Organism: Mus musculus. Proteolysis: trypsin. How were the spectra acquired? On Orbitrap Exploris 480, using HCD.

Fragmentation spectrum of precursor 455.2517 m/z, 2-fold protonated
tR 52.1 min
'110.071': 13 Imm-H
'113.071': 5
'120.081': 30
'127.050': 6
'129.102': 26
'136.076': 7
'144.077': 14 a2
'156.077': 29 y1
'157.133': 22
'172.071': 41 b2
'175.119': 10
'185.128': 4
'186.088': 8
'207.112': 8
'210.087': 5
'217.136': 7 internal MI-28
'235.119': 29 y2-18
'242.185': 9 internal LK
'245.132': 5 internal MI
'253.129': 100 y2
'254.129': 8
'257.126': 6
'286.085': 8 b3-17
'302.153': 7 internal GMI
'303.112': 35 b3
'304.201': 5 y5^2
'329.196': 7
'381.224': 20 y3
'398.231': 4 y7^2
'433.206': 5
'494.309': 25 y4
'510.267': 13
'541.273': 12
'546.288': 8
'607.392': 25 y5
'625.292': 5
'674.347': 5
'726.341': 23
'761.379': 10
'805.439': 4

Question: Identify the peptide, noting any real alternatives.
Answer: NGMILKPH
Match confidence: 99%

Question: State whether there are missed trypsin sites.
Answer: There are none.

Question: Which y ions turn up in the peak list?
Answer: y1, y2, y3, y4, y5 and y7.

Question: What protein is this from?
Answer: Large ribosomal subunit protein eL13 (Rpl13, P47963), residues 6 to 13.